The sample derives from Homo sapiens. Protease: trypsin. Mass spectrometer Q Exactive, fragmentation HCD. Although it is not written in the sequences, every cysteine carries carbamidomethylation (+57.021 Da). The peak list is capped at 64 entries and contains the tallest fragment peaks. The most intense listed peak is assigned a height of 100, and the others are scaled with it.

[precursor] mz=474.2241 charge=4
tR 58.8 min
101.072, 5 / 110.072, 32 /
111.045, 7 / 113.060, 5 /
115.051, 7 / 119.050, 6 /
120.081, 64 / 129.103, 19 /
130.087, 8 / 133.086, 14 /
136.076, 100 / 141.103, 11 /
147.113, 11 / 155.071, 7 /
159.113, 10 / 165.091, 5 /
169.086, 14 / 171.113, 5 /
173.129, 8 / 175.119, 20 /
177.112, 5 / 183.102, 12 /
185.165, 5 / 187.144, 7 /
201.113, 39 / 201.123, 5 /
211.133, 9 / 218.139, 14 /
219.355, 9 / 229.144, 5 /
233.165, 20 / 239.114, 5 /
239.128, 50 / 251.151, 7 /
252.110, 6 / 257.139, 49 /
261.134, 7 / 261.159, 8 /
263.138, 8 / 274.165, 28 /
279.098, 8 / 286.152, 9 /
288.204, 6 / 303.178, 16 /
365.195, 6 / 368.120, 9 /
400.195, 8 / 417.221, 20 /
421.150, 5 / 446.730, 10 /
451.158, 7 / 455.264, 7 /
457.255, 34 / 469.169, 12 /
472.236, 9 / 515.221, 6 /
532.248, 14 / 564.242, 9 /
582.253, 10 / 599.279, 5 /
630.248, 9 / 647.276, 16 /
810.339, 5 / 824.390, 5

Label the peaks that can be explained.
175.119 [y1]; 303.178 [y2]; 417.221 [y3]; 532.248 [y4]; 647.276 [y5]; 810.339 [y6]; 368.120 [b3]; 469.169 [b4]; 582.253 [b5]; 824.390 [b6]; 286.152 [y2-NH3]; 400.195 [y3-NH3]; 515.221 [y4-NH3]; 630.248 [y5-NH3]; 451.158 [b4-H2O]; 564.242 [b5-H2O]; 233.165 [FL-CO internal]; 239.114 [HT internal]; 261.159 [FL internal]; 279.098 [YD internal]; 101.072 [Q immonium]; 110.072 [H immonium]; 120.081 [F immonium]; 136.076 [Y immonium]

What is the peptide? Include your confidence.
1. DDHTLK(gg)FLYDDNQR | 99%

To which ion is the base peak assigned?
That peak, m/z 136.076, is Y immonium: the immonium ion of tyrosine.

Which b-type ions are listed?
b3, b4, b5 and b6.